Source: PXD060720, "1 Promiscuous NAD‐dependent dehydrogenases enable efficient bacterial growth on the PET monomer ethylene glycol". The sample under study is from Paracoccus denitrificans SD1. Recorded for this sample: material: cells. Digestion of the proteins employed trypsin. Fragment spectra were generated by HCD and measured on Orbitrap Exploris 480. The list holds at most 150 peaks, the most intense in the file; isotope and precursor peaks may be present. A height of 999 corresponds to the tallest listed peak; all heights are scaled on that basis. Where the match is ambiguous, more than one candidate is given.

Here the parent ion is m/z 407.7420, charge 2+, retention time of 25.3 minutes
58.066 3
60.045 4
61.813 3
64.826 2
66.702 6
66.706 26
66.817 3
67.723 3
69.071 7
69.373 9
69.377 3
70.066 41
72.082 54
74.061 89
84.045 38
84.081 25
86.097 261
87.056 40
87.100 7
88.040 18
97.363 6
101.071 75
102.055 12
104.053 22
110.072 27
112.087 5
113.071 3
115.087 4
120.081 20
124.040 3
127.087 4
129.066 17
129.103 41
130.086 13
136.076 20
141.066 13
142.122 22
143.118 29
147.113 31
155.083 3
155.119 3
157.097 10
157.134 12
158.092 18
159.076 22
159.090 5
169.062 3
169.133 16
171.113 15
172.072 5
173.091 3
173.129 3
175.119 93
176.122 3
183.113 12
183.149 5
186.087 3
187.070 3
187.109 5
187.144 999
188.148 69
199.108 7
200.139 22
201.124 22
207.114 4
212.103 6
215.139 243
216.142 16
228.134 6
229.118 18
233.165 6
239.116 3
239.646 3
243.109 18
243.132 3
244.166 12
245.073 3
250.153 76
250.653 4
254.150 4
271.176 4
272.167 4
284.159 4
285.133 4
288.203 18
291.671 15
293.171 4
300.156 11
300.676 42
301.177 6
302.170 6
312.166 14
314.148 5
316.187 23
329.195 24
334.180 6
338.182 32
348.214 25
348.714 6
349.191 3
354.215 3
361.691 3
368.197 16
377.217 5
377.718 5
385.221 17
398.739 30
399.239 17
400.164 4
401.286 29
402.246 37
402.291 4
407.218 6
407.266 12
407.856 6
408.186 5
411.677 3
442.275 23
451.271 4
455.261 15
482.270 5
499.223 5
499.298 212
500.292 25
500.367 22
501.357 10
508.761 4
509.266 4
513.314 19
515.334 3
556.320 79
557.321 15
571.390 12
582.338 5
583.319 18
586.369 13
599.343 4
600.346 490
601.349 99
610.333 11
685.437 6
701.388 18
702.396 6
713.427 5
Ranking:
  TITPNIR (confidence 75%)
Matched peaks:
187.144 a2
600.346 y5
86.097 imm. L/I
215.139 b2
499.298 y4
601.349 y5 13C
175.119 y1
74.061 a1
250.153 y4++
188.148 a2 13C
300.676 y5++
70.066 imm. P
87.056 imm. N
402.246 y3
398.739 precursor-H2O++
348.214 y6-H2O++
316.187 b3
200.139 int NI-CO
158.092 y1-NH3
288.203 y2
583.319 y5-NH3
399.239 precursor-H2O++ 13C
385.221 y3-NH3
216.142 b2 13C
171.113 int TP-CO
291.671 y5-H2O++
87.100 imm. L/I 13C
199.108 int TP
228.134 int NI
212.103 int PN
348.714 y6-H2O++ 13C
301.177 y5++ 13C
482.270 y4-NH3
582.338 y5-H2O
112.087 imm. R-NH3
713.427 y6
250.653 y4++ 13C
271.176 y2-NH3
176.122 y1 13C